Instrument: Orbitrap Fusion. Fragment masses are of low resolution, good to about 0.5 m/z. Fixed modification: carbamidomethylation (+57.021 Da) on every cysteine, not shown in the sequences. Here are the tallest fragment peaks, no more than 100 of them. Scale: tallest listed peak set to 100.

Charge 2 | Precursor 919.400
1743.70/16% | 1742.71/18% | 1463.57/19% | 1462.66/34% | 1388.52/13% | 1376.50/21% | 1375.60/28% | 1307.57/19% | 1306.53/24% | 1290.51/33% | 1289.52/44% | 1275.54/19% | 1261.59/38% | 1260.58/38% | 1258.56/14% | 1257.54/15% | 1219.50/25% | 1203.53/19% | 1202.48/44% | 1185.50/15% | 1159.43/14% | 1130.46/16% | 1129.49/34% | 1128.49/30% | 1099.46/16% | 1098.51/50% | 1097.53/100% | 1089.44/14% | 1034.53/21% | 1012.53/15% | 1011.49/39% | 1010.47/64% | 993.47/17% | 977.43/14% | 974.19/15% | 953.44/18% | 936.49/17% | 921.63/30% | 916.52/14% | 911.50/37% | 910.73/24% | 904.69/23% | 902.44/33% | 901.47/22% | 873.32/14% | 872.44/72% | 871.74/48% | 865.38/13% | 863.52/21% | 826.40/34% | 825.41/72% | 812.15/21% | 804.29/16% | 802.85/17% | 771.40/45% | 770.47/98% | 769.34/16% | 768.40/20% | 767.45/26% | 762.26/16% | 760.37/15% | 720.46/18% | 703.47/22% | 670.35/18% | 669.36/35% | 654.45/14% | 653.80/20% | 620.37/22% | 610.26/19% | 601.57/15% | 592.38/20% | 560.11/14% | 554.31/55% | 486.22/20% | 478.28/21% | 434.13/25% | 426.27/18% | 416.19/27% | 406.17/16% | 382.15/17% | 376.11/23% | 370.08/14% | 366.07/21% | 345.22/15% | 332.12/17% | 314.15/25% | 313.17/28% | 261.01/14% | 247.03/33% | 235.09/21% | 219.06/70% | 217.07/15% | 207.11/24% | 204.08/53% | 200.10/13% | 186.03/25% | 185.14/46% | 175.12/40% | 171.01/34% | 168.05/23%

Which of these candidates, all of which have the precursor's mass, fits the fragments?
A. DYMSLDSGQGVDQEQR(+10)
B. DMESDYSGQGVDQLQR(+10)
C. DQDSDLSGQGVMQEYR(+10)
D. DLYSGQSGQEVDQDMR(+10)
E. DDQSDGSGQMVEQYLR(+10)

It is B, DMESDYSGQGVDQLQR(+10). Totals of matched b and y ions: 4 for A, 15 for B, 1 for C, 3 for D and 3 for E.

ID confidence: confident
What each peak is: y1-NH3 = 168.05 | y1 = 185.14 | a2 = 219.06 | b2 = 247.03 | y2 = 313.17 | b3 = 376.11 | y3 = 426.27 | y4 = 554.31 | b5-H2O = 560.11 | y5 = 669.36 | y5 M+1 = 670.35 | y6 = 768.40 | y7 = 825.41 | y7 M+1 = 826.40 | y8-NH3 = 936.49 | y8 = 953.44 | y9-NH3 = 993.47 | y9 = 1010.47 | y9 M+1 = 1011.49 | y10 = 1097.53 | y10 M+1 = 1098.51 | y11 = 1260.58 | y12 = 1375.60 | y12 M+1 = 1376.50 | y13 = 1462.66 | y13 M+1 = 1463.57